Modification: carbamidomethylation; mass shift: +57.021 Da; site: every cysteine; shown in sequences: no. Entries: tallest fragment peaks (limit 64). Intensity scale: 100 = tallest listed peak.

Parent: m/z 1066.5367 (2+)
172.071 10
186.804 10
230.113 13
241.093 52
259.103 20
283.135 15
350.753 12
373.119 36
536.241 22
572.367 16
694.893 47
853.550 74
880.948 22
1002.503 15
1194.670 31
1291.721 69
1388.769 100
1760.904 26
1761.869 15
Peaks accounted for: y(8) = 853.550, y(11) +PED = 1194.670, y(12) +P = 1291.721, y(13) +P = 1388.769, y(13)^2 = 694.893, y(16) +PDC = 1760.904, y(16)^2 = 880.948, b(2) +NG = 172.071, b(3) +S = 259.103, b(3)-H2O = 241.093, PDC internal = 373.119
Peptide: NGSLPDCPPPEDPAIAQLLK
Probability: 90%
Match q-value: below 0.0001; Protein match: Phosphoinositide 3-kinase regulatory subunit 4 (PIK3R4, Q99570); Residues: 753-772

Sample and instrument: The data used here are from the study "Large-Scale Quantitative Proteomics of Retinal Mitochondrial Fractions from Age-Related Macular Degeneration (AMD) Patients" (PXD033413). The sample derives from Homo sapiens. The sample: material: retinal pigment epithelium, organelle-enriched fraction; clinical group: no AMD (Minnesota Grading System stage 1). Protein digestion was performed with trypsin. Spectra were acquired on Orbitrap Fusion Lumos.